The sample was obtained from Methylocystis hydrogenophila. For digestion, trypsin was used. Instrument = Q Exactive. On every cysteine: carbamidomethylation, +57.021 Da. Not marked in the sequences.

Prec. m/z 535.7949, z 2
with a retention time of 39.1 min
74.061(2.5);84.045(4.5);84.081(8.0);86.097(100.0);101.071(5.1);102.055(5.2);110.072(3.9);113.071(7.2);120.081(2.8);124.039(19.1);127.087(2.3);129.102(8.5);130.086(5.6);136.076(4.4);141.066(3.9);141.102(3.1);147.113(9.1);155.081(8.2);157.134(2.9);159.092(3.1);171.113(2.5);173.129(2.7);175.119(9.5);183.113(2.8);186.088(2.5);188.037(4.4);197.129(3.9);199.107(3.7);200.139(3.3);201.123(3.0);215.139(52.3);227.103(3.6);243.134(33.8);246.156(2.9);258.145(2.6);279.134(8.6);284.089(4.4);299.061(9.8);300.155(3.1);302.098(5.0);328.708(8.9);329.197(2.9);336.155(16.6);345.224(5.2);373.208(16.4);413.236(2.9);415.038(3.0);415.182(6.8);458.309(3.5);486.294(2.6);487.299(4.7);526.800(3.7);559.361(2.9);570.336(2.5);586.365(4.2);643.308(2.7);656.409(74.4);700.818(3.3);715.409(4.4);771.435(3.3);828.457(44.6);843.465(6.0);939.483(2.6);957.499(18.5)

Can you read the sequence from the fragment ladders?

The uncharged mass of the precursor at m/z 535.7949 (2+) is 1069.575 Da.

The y-ion series, read from the C-terminus, with a start of 19.018 (water plus a proton):
y1 175.119: +156.101 = R
y2 246.156: +71.037 = A
y3 345.224: +99.068 = V
y4 458.309: +113.085 = L/I
y5 559.361: +101.052 = T
y6 656.409: +97.048 = P
y7 771.435: +115.026 = D
y8 828.457: +57.022 = G
y9 957.499: +129.042 = E
Delta mass, final y ion to intact peptide (MH+): 113.08 = L/I

Starting from a proton (1.007), the b series reads from the N-terminus:
b2 243.134: +242.127 = possibly E + L/I, or K + N
b3 300.155: +57.021 = G
b4 415.182: +115.027 = D

The sequence assigned to this spectrum is IEGDPTIVAR, and its computed mass is 1069.577 Da. The mass differences alone cannot distinguish L from I.

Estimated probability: 99%
Fragment assignments: 175.119: y1, 246.156: y2, 345.224: y3, 458.309: y4, 559.361: y5, 656.409: y6, 328.708: y6++, 771.435: y7, 828.457: y8, 957.499: y9, 243.134: b2, 300.155: b3, 415.182: b4, 939.483: y9-H2O, 215.139: a2, 171.113: int. VA, 199.107: int. PT, 284.089: int. EGD-H2O, 302.098: int. EGD, 74.061: imm(T), 84.045: imm(E-H2O), 86.097: imm(L/I), 102.055: imm(E)